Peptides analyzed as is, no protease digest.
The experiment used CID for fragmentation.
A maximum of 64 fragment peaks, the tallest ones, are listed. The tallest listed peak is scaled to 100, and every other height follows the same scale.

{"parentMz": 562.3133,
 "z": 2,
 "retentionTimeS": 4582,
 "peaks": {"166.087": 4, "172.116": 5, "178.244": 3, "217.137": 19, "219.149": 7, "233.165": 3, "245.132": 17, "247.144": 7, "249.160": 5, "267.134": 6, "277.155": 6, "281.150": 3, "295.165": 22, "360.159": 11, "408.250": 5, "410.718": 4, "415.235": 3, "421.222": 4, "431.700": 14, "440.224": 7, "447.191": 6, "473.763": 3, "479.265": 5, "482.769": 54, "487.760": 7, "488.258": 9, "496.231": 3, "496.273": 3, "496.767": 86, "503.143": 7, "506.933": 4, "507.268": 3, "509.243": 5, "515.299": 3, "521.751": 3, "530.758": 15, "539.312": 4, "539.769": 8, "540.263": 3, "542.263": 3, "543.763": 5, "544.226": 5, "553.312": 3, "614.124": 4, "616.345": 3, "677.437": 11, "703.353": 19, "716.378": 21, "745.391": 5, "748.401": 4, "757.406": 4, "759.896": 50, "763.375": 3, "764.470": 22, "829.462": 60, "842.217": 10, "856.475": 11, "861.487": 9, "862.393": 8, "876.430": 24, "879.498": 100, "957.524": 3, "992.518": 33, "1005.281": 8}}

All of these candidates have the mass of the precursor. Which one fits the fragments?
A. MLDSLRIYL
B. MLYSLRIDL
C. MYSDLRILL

MLDSLRIYL, candidate A. The number of matched b and y ions is 13 for A, 4 for B and 3 for C.

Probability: 99%
Annotation:
a2: 217.137
b2: 245.132
y2-18: 277.155
y2: 295.165
b3: 360.159
y3: 408.250
b7^2+: 415.235
b4: 447.191
b8-18^2+: 487.760
b8-17^2+: 488.258
b8^2+: 496.767
b5-18: 542.263
precursor-18^2+: 553.312
y5: 677.437
b6: 716.378
y6: 764.470
b7: 829.462
y7-18: 861.487
y7: 879.498
b8: 992.518
Apparently also in the isolation window: FVMETFVHL/2 at m/z 561.79, with b2 247.144, y4 515.299, y5 616.345, y6 745.391, y7 876.430